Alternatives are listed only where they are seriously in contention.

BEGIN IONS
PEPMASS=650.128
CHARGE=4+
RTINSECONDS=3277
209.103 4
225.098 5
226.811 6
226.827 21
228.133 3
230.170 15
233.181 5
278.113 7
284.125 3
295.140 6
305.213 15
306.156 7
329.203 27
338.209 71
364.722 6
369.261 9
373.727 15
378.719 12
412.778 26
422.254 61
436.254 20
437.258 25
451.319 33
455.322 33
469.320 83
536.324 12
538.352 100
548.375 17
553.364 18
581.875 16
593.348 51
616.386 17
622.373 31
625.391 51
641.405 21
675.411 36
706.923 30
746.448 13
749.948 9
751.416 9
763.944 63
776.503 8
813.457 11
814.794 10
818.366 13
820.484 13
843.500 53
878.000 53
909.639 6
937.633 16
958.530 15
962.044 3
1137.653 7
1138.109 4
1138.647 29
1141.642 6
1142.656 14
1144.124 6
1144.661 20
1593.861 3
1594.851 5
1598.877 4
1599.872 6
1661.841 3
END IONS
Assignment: (tmtpro)-K(tmtpro)SIPAGSYNIDPAHSK(tmtpro)
Confidence: almost certain, 99%
PTMs: a TMTpro tag on the N-terminus, a TMTpro tag on K1 and a TMTpro tag on K16
Theoretical neutral mass: 2596.4795 Da
Explained intensity: 66%
Bond coverage: 14 of 15
Organism: Bdellovibrio bacteriovorus
Neutral mass: 2596.483 Da
Specificity: one end was not made by the enzyme
Order taken from the database: P4-A5
Identified fragments: 209.103 internal-AH, 225.098 internal-HS, 228.133 internal-NI, 278.113 internal-YN, 284.125 internal-DPA, 305.213 intact tag, 306.156 internal-PAH, 329.203 y(3)-H2O++, 338.209 y(3)++, 364.722 y(4)-H2O++, 369.261 b(1)++, 373.727 y(4)++, 412.778 b(2)++, 422.254 y(5)++, 451.319 y(1)+, 469.320 b(3)++, 538.352 y(2)+, 553.364 b(5)++, 581.875 b(6)++, 616.386 b(7)-H2O++, 625.391 b(7)++, 675.411 y(3)+, 706.923 b(8)++, 746.448 y(4)+, 763.944 b(9)++, 820.484 b(10)++, 843.500 y(5)+, 878.000 b(11)++, 909.639 a(3)+, 937.633 b(3)+, 958.530 y(6)+, 962.044 b(13)++

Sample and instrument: The protein sample was treated with trypsin for digestion. Spectra from Orbitrap Fusion Lumos.